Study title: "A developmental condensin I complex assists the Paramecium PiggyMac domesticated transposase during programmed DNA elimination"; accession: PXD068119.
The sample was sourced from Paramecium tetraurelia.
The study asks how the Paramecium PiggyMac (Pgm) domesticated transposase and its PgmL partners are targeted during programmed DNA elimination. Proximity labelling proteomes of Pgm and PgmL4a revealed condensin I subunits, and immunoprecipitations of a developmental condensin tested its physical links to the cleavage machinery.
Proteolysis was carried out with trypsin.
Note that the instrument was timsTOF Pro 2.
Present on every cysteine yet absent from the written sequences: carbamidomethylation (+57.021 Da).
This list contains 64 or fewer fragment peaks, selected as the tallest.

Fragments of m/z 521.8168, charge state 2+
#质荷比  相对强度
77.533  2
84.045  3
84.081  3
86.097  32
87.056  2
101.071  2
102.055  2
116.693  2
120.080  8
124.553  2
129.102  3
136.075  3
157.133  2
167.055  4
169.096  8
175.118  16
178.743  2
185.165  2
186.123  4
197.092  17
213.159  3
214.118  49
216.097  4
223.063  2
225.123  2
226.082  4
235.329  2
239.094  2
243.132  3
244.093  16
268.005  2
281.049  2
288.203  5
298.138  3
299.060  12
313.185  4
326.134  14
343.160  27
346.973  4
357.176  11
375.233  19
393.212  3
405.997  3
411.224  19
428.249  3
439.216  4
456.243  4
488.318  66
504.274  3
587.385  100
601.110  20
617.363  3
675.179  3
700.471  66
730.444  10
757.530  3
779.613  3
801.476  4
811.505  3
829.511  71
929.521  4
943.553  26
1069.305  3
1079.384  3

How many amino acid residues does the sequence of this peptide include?
Residues: 9.

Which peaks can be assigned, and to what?
175.12 [y1 +R] | 288.20 [y2 +I] | 375.23 [y3 +S] | 488.32 [y4 +L] | 587.39 [y5 +V] | 700.47 [y6 +L] | 829.51 [y7 +E] | 943.55 [y8 +N] | 214.12 [b2 +VN] | 343.16 [b3 +E] | 456.24 [b4 +L] | 811.51 [y7-H2O] | 197.09 [b2-NH3] | 326.13 [b3-NH3] | 439.22 [b4-NH3] | 186.12 [a2] | 428.25 [a4] | 185.17 [internal-LV-CO] | 213.16 [internal-LV] | 216.10 [internal-NE-CO] | 225.12 [internal-EL-H2O] | 226.08 [internal-NE-H2O] | 243.13 [internal-EL] | 244.09 [internal-NE] | 357.18 [internal-NEL] | 84.05 [E-H2O immonium] | 86.10 [L/I immonium] | 87.06 [N immonium] | 102.06 [E immonium]

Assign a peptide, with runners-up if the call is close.
VNELVLSIR
Confidence: confident

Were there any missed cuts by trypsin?
Missed cleavages: none.

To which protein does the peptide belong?
Elongation factor EFG domain-containing protein (GSPATT00019294001, A0DRB0), residues 480 to 488 (shared; other genes: 3).

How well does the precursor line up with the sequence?
theoretical_mz=521.8164; error=+0.8 ppm.

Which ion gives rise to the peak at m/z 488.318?
The signal at m/z 488.318 corresponds to y4, namely the last 4 residues (LSIR), charge 1+.